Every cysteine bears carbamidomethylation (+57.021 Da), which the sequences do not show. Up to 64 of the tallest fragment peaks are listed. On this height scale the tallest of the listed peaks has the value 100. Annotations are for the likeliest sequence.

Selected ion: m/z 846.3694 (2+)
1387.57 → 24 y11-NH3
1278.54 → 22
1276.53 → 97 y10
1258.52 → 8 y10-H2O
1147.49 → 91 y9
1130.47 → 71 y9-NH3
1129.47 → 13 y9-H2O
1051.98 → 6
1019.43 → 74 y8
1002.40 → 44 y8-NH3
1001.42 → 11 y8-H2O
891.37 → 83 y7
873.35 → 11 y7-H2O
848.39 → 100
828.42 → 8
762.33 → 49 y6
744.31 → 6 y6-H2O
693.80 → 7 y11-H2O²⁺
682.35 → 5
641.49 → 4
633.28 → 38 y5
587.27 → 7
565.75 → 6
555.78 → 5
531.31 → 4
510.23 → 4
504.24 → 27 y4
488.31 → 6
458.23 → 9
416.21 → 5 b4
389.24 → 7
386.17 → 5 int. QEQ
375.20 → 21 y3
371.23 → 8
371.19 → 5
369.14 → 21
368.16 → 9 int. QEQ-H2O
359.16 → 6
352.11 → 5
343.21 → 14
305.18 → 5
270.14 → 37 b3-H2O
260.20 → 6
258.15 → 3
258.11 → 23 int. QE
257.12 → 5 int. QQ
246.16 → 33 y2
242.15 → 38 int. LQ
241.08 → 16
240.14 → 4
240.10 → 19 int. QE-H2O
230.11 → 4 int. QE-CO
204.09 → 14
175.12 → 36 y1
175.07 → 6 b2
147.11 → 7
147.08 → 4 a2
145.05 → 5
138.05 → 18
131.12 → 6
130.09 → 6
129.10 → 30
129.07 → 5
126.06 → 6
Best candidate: SSLQEQQEEEEEAR, very strong
Modified residues: none
Elemental formula: C66H106N20O32
Mass error: -2.3 ppm
Cleavages seen: 11 of 13
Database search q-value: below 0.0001
Residues whose order the peaks leave open: L3-Q4

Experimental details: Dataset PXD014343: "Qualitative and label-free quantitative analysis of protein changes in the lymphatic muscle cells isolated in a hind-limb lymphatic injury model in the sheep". Sampled organism(s): Ovis aries. Conditions of this sample: material: primary lymphatic muscle cells (cultured); medium: DMEM high glucose with 10% fetal bovine serum; pooling: cells pooled from three sheep by leg of origin. Digestion was done with trypsin. The data come from Q Exactive.